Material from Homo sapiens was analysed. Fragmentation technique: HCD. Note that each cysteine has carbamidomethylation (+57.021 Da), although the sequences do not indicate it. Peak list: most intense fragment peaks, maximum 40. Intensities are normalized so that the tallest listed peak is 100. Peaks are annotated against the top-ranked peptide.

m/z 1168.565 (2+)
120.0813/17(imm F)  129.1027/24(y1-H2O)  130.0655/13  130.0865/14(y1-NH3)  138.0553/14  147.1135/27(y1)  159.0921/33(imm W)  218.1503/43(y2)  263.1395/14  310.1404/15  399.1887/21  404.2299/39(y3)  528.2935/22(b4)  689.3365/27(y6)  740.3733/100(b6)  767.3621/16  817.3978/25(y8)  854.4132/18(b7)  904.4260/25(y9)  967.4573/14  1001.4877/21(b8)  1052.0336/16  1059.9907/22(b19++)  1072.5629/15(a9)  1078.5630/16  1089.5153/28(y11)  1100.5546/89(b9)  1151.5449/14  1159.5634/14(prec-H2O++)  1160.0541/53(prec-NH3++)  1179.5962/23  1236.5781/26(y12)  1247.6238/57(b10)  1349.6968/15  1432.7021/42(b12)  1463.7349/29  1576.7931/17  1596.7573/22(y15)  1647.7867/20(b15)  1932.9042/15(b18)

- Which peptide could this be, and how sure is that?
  {"(-17.03)-QIFRPDNFVFGQSGAGNNWAK": "firm, 99%"}
Likely interfering peptide: YAPTEAQLNAVDALIDSM(+15.99)SLAK (2+, m/z 1169.09): 767.36: y7, 1179.60: y11, 1349.70: y13, 1463.73: y14